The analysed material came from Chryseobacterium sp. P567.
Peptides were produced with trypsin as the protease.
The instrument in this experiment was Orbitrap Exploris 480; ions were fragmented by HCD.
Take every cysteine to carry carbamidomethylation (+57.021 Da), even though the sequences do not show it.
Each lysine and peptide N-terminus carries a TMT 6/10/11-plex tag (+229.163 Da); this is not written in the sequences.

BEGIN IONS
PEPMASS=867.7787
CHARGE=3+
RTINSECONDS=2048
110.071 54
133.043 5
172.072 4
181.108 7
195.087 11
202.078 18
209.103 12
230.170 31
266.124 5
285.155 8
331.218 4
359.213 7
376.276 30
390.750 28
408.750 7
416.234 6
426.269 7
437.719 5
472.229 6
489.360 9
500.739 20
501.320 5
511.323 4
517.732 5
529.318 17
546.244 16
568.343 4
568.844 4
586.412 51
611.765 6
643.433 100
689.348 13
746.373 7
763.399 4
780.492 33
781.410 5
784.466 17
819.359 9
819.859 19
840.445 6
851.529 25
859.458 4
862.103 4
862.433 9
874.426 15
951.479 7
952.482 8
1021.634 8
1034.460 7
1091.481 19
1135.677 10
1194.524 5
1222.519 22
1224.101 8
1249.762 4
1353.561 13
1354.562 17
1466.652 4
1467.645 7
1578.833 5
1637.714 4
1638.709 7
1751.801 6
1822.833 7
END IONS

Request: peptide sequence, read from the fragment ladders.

Precursor (3+) at m/z 867.7787: neutral mass 2600.314 Da.

The y ions, taken from the C-terminus, build up from water plus a proton (19.018):
y1 376.276: +357.258 = K(+229.16)
y2 489.360: +113.084 = L/I
y3 586.412: +97.052 = P
y4 643.433: +57.021 = G
y5 780.492: +137.059 = H
y6 851.529: +71.037 = A
y8 1021.634: +170.105 = a gap consistent with A + V, or G + L/I
y9 1135.677: +114.043 = N
Remainder from the last y ion to MH+: 1465.64 = unidentified residues

b ladder, starting at 1.007 for a proton, read from the N-terminus:
b1 359.213: +358.206 = E with the terminal +229.16
b2 416.234: +57.021 = G
b3 529.318: +113.084 = L/I
b4 689.348: +160.030 = C(+57.02)
b5 746.373: +57.025 = G
b6 874.426: +128.053 = Q
b7 1034.460: +160.034 = C(+57.02)
b8 1091.481: +57.021 = G
b9 1222.519: +131.038 = M
b10 1353.561: +131.042 = M
b11 1466.652: +113.091 = L/I
b13 1637.714: +171.062 = a gap consistent with G + N

b 1637.714 plus y 1021.634 differs from the neutral mass plus two protons by 57.02 = G
b 1637.714 plus y 851.529 differs from the neutral mass plus two protons by 113.09 = L/I

Assigned peptide EGICGQCGMMINGIAHGPLK, theoretical mass 2600.310 Da. Caveat: nothing in these steps tells L from I.

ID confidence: secure
Assignments:
- 110.071: imm H
- 133.043: imm C(cam)
- 172.072: int. NG
- 181.108: int. AH-CO
- 195.087: int. HG
- 209.103: int. AH
- 230.170: intact tag
- 266.124: int. AHG
- 285.155: int. ING
- 331.218: a1+
- 359.213: b1+
- 376.276: y1+
- 390.750: y5++
- 416.234: b2+
- 426.269: y6++
- 489.360: y2+
- 501.320: a3+
- 511.323: y8++
- 529.318: b3+
- 568.343: y9++
- 568.844: y9++ 13C
- 586.412: y3+
- 643.433: y4+
- 689.348: b4+
- 746.373: b5+
- 780.492: y5+
- 851.529: y6+
- 862.103: precursor-NH3+++
- 862.433: precursor-NH3+++ 13C
- 874.426: b6+
- 1021.634: y8+
- 1034.460: b7+
- 1091.481: b8+
- 1135.677: y9+
- 1194.524: a9+
- 1222.519: b9+
- 1353.561: b10+
- 1354.562: b10+ 13C
- 1466.652: b11+
- 1467.645: b11+ 13C
- 1637.714: b13+
- 1638.709: b13+ 13C